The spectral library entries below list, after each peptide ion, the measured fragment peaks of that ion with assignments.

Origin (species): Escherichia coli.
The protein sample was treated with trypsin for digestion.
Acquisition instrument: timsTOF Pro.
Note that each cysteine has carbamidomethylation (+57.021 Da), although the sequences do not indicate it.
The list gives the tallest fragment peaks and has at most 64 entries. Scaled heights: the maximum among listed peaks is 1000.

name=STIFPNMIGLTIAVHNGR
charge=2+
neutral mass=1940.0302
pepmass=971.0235
270.179 / 21
284.161 / 30 [b3-H2O]
317.119 / 17
343.141 / 20 [internal PNM]
359.183 / 37
377.176 / 29
409.281 / 13
413.218 / 17
440.237 / 16
447.229 / 14
460.236 / 16
466.204 / 24 [y4-NH3]
483.239 / 44 [y4]
491.205 / 15
498.230 / 22
529.369 / 16
546.293 / 22 [b5]
575.298 / 33
582.308 / 40 [y5]
603.279 / 19
653.341 / 18 [y6]
654.344 / 20
660.330 / 14 [b6]
664.287 / 32
739.384 / 14
747.892 / 43
748.405 / 33
755.346 / 12
773.362 / 33 [b7-H2O]
775.364 / 16
776.415 / 18
778.907 / 15
791.371 / 50 [b7]
820.435 / 155 [y15^2+]
820.924 / 21
845.432 / 15
847.388 / 16
854.375 / 18
867.470 / 104 [y8]
877.472 / 51
886.436 / 23 [b8-H2O]
887.426 / 15 [b8-NH3]
903.456 / 13
904.447 / 48 [b8]
946.993 / 20
954.010 / 14
960.510 / 14
961.033 / 18
966.298 / 13
980.591 / 21
1036.104 / 11
1037.542 / 22
1037.570 / 27 [y10]
1038.591 / 35
1057.542 / 15 [b10-NH3]
1078.498 / 12
1114.599 / 14
1150.675 / 42 [y11]
1281.712 / 25 [y12]
1492.795 / 211 [y14]
1525.805 / 16
1923.014 / 59
1941.027 / 1000 [precursor]
1946.958 / 37
//
Estimated confidence: near certain

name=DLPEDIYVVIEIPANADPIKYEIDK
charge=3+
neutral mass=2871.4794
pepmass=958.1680
342.130 / 33 [internal PED]
441.269 / 10 [internal VVIE]
455.213 / 44 [b4]
570.233 / 14 [b5]
618.272 / 37 [internal PEDIY]
655.324 / 11 [a6]
665.310 / 17 [b6-H2O]
683.318 / 55 [b6]
717.343 / 24 [internal PEDIYV]
819.388 / 22
846.381 / 42 [b7]
927.437 / 10 [b8-H2O]
929.483 / 10
945.451 / 39 [b8]
1058.537 / 13
1473.748 / 49 [y13]
1586.853 / 14
1635.780 / 21
1715.871 / 71 [y15]
1828.957 / 55 [y16]
1928.024 / 136 [y17]
1983.929 / 12
2027.094 / 128 [y18]
2053.959 / 14
2087.030 / 12
2190.156 / 181 [y19]
2303.242 / 47 [y20]
2418.266 / 43 [y21]
2547.317 / 28 [y22]
2626.339 / 13 [y23-H2O]
2644.362 / 1000 [y23]
2757.429 / 24 [y24]
2871.471 / 60
2877.377 / 12
2944.341 / 10
//
Estimated confidence: near certain

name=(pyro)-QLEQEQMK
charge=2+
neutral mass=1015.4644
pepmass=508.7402
191.359 / 28
198.181 / 35
204.081 / 42
230.115 / 60
240.100 / 147
241.085 / 75
242.097 / 35
258.110 / 106 [internal EQ]
261.125 / 61 [y2-NH3]
278.153 / 133 [y2]
278.184 / 64
306.108 / 49
319.158 / 33
324.118 / 74
334.106 / 30
342.129 / 42
351.129 / 58
352.115 / 38
354.162 / 131 [b3]
369.138 / 274
371.194 / 48 [internal LEQ]
386.162 / 34
388.199 / 172 [y3-H2O]
389.184 / 312 [y3-NH3]
406.213 / 208 [y3]
452.174 / 55
462.162 / 56
480.170 / 81
482.214 / 62
500.177 / 52
500.210 / 62
517.208 / 66 [internal QEQM]
517.240 / 242 [y4-H2O]
518.221 / 216 [y4-NH3]
535.253 / 835 [y4]
536.221 / 35
594.245 / 46 [b5-NH3]
609.252 / 70
611.268 / 87 [b5]
612.295 / 33
626.273 / 80
628.273 / 121
629.253 / 63
645.300 / 326 [y5-H2O]
646.283 / 1000 [y5-NH3]
663.307 / 754 [y5]
673.292 / 29
679.379 / 44
683.295 / 20
704.284 / 24
705.328 / 23
711.352 / 28
740.284 / 69
756.331 / 65
757.313 / 551
759.299 / 70
774.340 / 404 [y6-H2O]
775.330 / 290 [y6-NH3]
776.282 / 40
777.330 / 30
786.294 / 32
792.343 / 145 [y6]
854.422 / 25
920.434 / 27
//
Estimated confidence: near certain

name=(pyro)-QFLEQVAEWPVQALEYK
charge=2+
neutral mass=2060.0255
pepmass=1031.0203
310.178 / 45 [y2]
357.177 / 150 [internal EQV]
371.189 / 92 [internal LEQ]
404.213 / 40
439.218 / 35 [y3]
473.239 / 44 [a4]
490.228 / 41
501.231 / 333 [b4]
504.241 / 268
518.256 / 168 [internal FLEQ]
552.297 / 70 [y4]
559.250 / 29
586.289 / 26
611.283 / 49 [b5-H2O]
617.321 / 80
623.328 / 59 [y5]
624.345 / 36
629.288 / 532 [b5]
646.331 / 49
658.330 / 25 [y11-H2O^2+]
669.851 / 29
683.335 / 64
700.356 / 28
728.354 / 1000 [b6]
732.347 / 47
733.351 / 53
751.390 / 27 [y6]
752.390 / 29
771.899 / 27 [y13-H2O^2+]
773.375 / 42
782.408 / 33
783.357 / 39
799.392 / 408 [b7]
853.935 / 43
879.417 / 96
884.942 / 26
909.339 / 26
927.506 / 338
928.433 / 345 [b8]
929.499 / 37 [y8-H2O]
947.513 / 872 [y8]
948.444 / 28
949.505 / 183
970.556 / 34
1008.460 / 61
1055.561 / 117
1057.068 / 50
1069.024 / 24
1114.521 / 100 [b9]
1116.514 / 25
1133.589 / 519 [y9]
1137.098 / 26
1184.613 / 54
1185.598 / 36
1262.634 / 188 [y10]
1333.667 / 231 [y11]
1432.752 / 34 [y12]
1433.724 / 108
1433.736 / 36
1446.703 / 53
1509.714 / 26 [b13]
1559.779 / 24
2046.023 / 38
2059.906 / 48
//
Estimated confidence: near certain

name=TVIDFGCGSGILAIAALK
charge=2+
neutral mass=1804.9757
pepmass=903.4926
202.167 / 61
217.141 / 36
331.234 / 49 [y3]
364.147 / 36
371.122 / 43
385.208 / 41
402.267 / 117 [y4]
429.231 / 144 [b4]
455.200 / 44
456.230 / 56
463.215 / 40
513.261 / 59
525.262 / 39
528.303 / 42
548.300 / 61 [a5]
576.305 / 69 [b5]
580.300 / 40
586.385 / 128 [y6]
586.783 / 32
594.284 / 39
604.829 / 33
615.305 / 61 [b6-H2O]
617.282 / 41
630.831 / 34
667.278 / 36
667.833 / 38
680.271 / 35
688.345 / 68
689.373 / 54 [y14^2+]
699.472 / 46 [y7]
708.363 / 155
719.274 / 45
731.785 / 44
737.287 / 40
746.895 / 43 [y15^2+]
748.328 / 43
775.413 / 33
776.303 / 32
792.946 / 34
794.428 / 41 [y16-H2O^2+]
855.316 / 34
884.974 / 45
886.464 / 47
893.966 / 51
894.480 / 134 [precursor-H2O^2+]
896.454 / 44
905.985 / 54
1013.632 / 256 [y11]
1087.581 / 38
1107.520 / 93 [b11]
1122.665 / 34
1173.648 / 59 [y12]
1230.677 / 177 [y13]
1232.691 / 58
1270.627 / 44
1377.740 / 41 [y14]
1475.739 / 63 [b15]
1493.797 / 50
1494.777 / 49
1605.854 / 355 [y16]
1677.891 / 32
1694.910 / 34
1763.887 / 39
1805.971 / 1000 [precursor]
//
Estimated confidence: near certain

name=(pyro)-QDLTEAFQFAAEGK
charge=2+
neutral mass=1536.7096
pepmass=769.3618
302.140 / 206
315.128 / 102
315.164 / 56 [y3-H2O]
317.391 / 24
333.172 / 59 [y3]
414.213 / 64
414.231 / 80
414.374 / 22
423.186 / 359 [b4-H2O]
424.204 / 76
440.721 / 97
441.194 / 226 [b4]
443.236 / 90
475.249 / 213 [y5]
494.235 / 111 [internal AFQF]
539.173 / 65
541.286 / 57
542.243 / 29 [a5]
547.243 / 41
552.229 / 1000 [b5-H2O]
554.225 / 78
565.277 / 135
570.237 / 199 [b5]
605.276 / 55
605.346 / 161
616.313 / 102
619.429 / 42
622.317 / 542 [y6]
623.257 / 170 [b6-H2O]
636.315 / 80
641.271 / 520 [b6]
654.327 / 84
678.287 / 26
687.465 / 35
725.323 / 38
734.359 / 69
750.367 / 614 [y7]
751.320 / 142
753.312 / 73
771.921 / 84
788.335 / 89 [b7]
790.332 / 40
822.366 / 71
828.466 / 22
848.389 / 86
862.411 / 128
880.435 / 118
897.439 / 641 [y8]
898.220 / 45
899.567 / 58
900.422 / 100
903.448 / 115
967.521 / 75
968.477 / 694 [y9]
969.466 / 130
1064.467 / 61
1097.522 / 142 [y10]
1098.512 / 187
1099.569 / 84
1100.531 / 70
1182.552 / 117
1188.546 / 62
1286.680 / 36
1293.574 / 103
//
Estimated confidence: near certain